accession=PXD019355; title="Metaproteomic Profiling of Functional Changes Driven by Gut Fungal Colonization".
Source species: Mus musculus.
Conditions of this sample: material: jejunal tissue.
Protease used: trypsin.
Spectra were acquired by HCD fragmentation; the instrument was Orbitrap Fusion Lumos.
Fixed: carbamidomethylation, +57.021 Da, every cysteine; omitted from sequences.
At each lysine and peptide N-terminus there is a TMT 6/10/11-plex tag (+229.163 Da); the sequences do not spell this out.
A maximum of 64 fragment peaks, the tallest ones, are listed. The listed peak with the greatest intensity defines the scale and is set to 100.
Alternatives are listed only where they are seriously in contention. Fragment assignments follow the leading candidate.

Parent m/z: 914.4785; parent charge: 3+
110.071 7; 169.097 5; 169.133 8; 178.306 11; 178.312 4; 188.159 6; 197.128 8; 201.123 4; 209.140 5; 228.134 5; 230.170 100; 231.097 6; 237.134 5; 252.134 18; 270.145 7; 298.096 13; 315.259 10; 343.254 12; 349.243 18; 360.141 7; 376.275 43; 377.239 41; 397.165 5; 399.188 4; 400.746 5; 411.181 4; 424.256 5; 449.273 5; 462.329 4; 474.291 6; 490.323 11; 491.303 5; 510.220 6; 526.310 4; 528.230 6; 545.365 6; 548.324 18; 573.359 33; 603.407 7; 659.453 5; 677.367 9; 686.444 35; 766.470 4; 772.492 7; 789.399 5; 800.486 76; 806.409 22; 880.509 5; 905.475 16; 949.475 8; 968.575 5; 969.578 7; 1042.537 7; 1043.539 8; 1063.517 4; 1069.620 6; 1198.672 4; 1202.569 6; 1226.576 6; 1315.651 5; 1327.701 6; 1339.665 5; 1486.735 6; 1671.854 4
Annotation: 376.275 -> y1; 491.303 -> y2; 548.324 -> y3; 677.367 -> y4; 806.409 -> y5; 905.475 -> y6; 1042.537 -> y7; 1202.569 -> y8; 1315.651 -> y9; 377.239 -> b1; 474.291 -> b2; 573.359 -> b3; 686.444 -> b4; 800.486 -> b5; 968.575 -> b7; 1069.620 -> b8; 1198.672 -> b9; 1327.701 -> b10; 880.509 -> b6-NH3; 349.243 -> a1; 545.365 -> a3; 772.492 -> a5; 169.097 -> internal PA; 169.133 -> internal PV-CO; 197.128 -> internal PV; 209.140 -> internal HV-CO; 228.134 -> internal LN; 231.097 -> internal TE; 237.134 -> internal HV; 252.134 -> internal PAT-H2O; 270.145 -> internal PAT; 298.096 -> internal CH; 360.141 -> internal TEE; 397.165 -> internal CHV; 399.188 -> internal PATE; 411.181 -> internal ICH; 424.256 -> internal PVLN; 528.230 -> internal PATEE; 110.071 -> H immonium; 230.170 -> intact tag; 1043.539 -> y7 isotope
Proposed peptide: FPVLNPATEEVICHVEEGDK [99%]
Elemental formula: C116[13C]8H195N27[15N]2O38S | Calculated mass: 2740.4148 Da | Mass error: -0.4 ppm | Bond coverage: 18 of 19 | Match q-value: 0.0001 | Stretches of unproven order: P6-A7